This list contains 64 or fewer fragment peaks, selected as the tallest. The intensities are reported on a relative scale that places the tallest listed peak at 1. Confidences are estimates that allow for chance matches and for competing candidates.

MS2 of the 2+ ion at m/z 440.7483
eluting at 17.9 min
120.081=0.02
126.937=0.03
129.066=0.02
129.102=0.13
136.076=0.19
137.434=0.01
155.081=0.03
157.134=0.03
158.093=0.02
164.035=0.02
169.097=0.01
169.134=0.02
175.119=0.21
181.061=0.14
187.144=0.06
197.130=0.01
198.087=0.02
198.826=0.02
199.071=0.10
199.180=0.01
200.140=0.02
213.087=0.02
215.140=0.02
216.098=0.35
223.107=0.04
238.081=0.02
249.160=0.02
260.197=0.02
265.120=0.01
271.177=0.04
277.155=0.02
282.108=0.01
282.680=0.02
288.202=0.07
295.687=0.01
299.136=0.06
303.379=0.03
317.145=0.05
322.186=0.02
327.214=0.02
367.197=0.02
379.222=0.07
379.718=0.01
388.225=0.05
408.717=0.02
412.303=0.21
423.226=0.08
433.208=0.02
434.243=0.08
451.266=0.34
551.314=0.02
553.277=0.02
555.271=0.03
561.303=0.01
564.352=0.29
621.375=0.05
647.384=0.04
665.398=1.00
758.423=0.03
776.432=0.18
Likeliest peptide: SQTIYLR
Match probability: 99%
Monoisotopic mass: 879.4814 Da
Precursor mass error: +0.7 ppm
Share of listed intensity explained: 72%
Backbone bonds with an ion: 5 of 6
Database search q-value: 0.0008
Observed mass: 879.482 Da
Order not fixed by the main ion series: S1-Q2
Fragment matches:
| m/z | ion |
|---|---|
| 665.398 | y5 |
| 216.098 | b2 |
| 451.266 | y3 |
| 564.352 | y4 |
| 175.119 | y1 |
| 136.076 | imm Y |
| 776.432 | y6-NH3 |
| 199.071 | b2-NH3 |
| 434.243 | y3-NH3 |
| 288.202 | y2 |
| 299.136 | b3-H2O |
| 187.144 | internal-TI-CO |
| 388.225 | y6-H2O 2+ |
| 317.145 | b3 |
| 647.384 | y5-H2O |
| 271.177 | y2-NH3 |
| 282.680 | y4 2+ |
| 277.155 | internal-IY |
| 215.140 | internal-TI |
| 249.160 | internal-IY-CO |
| 158.093 | y1-NH3 |
| 198.087 | b2-H2O |
| 197.130 | internal-TI-H2O |

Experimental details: The digest was prepared with trypsin. Tandem mass spectra were obtained by HCD.